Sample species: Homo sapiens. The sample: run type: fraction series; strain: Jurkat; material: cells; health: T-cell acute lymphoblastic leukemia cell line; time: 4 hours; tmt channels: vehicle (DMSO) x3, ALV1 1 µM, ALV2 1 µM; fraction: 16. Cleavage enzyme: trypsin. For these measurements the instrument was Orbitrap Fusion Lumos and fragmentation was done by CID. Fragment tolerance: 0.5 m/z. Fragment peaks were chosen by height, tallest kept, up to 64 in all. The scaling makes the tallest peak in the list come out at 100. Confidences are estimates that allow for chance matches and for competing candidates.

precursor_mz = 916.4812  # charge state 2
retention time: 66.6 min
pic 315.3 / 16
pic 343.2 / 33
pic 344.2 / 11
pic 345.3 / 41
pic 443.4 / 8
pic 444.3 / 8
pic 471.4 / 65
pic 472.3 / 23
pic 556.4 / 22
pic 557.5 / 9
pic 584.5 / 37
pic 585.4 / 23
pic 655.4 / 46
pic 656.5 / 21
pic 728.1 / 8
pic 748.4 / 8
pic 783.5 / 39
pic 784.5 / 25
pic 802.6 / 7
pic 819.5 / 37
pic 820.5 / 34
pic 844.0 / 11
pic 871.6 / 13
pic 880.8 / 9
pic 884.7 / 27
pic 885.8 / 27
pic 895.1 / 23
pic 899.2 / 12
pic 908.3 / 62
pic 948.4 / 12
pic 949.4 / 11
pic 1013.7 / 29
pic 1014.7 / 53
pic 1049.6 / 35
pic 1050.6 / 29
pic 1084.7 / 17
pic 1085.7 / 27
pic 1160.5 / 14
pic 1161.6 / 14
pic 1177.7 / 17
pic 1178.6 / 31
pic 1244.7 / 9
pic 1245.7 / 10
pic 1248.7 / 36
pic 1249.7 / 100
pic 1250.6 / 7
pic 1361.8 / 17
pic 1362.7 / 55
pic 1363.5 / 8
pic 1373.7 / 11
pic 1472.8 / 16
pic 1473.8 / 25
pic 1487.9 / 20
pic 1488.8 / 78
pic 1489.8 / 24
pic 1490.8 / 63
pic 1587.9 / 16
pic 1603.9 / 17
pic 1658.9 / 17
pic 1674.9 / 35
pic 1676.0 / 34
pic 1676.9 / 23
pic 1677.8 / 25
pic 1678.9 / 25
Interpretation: [TMT6plex]-LQLAQTEAC[Carbamidomethyl]QDVAR
Reliability: 0.99
Modifications: a TMT 6/10/11-plex tag on the N-terminus and carbamidomethylation on C9 | Backbone bonds with an ion: 10 of 13 | From protein: Consortin (CNST, Q6PJW8) | Residues: 400-413 | Taxon: Homo sapiens | Measured neutral mass: 1830.948 Da
Annotated peaks: 471.4 is b2 | 655.4 is b4 | 345.3 is y3 | 783.5 is b5 | 584.5 is b3 | 819.5 is y7 | 1248.7 is y11 | 1049.6 is y9 | 343.2 is b1 | 1013.7 is b7 | 1050.6 is y9 13C | 884.7 is b6 | 784.5 is b5 13C | 1489.8 is y13 | 472.3 is b2 13C | 556.4 is a3 | 656.5 is b4 13C | 1487.9 is b11 | 1361.8 is y12 | 1177.7 is y10 | 1084.7 is b8 | 1472.8 is y13-NH3 | 315.3 is a1 | 1160.5 is y10-NH3 | 948.4 is y8 | 1244.7 is b9 | 748.4 is y6 | 802.6 is y7-NH3